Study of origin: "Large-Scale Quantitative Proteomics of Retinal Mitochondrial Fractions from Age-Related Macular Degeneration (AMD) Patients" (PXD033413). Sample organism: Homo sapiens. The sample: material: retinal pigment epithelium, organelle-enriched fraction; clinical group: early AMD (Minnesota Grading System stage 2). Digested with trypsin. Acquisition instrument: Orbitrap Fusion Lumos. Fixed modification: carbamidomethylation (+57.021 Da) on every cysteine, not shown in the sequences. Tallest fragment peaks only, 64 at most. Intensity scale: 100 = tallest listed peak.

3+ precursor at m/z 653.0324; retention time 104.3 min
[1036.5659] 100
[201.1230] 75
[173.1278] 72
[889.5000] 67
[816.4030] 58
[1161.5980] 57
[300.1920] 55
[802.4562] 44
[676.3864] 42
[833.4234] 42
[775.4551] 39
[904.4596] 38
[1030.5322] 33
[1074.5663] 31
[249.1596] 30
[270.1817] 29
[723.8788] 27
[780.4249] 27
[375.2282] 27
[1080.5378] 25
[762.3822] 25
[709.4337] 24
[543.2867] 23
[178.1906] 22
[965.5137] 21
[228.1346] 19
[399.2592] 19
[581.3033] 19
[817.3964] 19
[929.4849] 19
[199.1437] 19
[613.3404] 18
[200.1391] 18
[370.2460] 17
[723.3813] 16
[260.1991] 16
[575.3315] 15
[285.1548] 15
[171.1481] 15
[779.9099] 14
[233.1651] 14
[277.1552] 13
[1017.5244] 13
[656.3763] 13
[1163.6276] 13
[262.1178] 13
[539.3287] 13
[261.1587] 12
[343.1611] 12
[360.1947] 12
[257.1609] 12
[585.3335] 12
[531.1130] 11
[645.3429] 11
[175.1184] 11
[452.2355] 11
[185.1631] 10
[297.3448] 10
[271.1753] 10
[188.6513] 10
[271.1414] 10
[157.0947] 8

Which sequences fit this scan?
TVVVLGGGISGLAASYHLSR (99%)

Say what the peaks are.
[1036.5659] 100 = unknown
[201.1230] 75 = b2
[173.1278] 72 = a2
[889.5000] 67 = unknown
[816.4030] 58 = y7-NH3
[1161.5980] 57 = y11
[300.1920] 55 = b3
[802.4562] 44 = unknown
[676.3864] 42 = unknown
[833.4234] 42 = y7
[775.4551] 39 = unknown
[904.4596] 38 = y8
[1030.5322] 33 = unknown
[1074.5663] 31 = y10
[249.1596] 30 = unknown
[270.1817] 29 = unknown
[723.8788] 27 = y15++ iso1
[780.4249] 27 = unknown
[375.2282] 27 = unknown
[1080.5378] 25 = unknown
[762.3822] 25 = y6
[709.4337] 24 = unknown
[543.2867] 23 = unknown
[178.1906] 22 = unknown
[965.5137] 21 = unknown
[228.1346] 19 = int(LGG)
[399.2592] 19 = b4
[581.3033] 19 = y11++
[817.3964] 19 = unknown
[929.4849] 19 = unknown
[199.1437] 19 = unknown
[613.3404] 18 = unknown
[200.1391] 18 = unknown
[370.2460] 17 = unknown
[723.3813] 16 = y15++
[260.1991] 16 = unknown
[575.3315] 15 = unknown
[285.1548] 15 = int(LGGG)
[171.1481] 15 = unknown
[779.9099] 14 = unknown
[233.1651] 14 = unknown
[277.1552] 13 = unknown
[1017.5244] 13 = unknown
[656.3763] 13 = unknown
[1163.6276] 13 = unknown
[262.1178] 13 = unknown
[539.3287] 13 = unknown
[261.1587] 12 = unknown
[343.1611] 12 = unknown
[360.1947] 12 = unknown
[257.1609] 12 = unknown
[585.3335] 12 = unknown
[531.1130] 11 = unknown
[645.3429] 11 = unknown
[175.1184] 11 = y1
[452.2355] 11 = unknown
[185.1631] 10 = unknown
[297.3448] 10 = unknown
[271.1753] 10 = unknown
[188.6513] 10 = unknown
[271.1414] 10 = unknown
[157.0947] 8 = unknown
Probably co-isolated: GVIFNVTTVDLK, charge 2, m/z 653.37; its peaks: b3 270.18, y6 676.39, y7 775.46, y8 889.50, y9 1036.57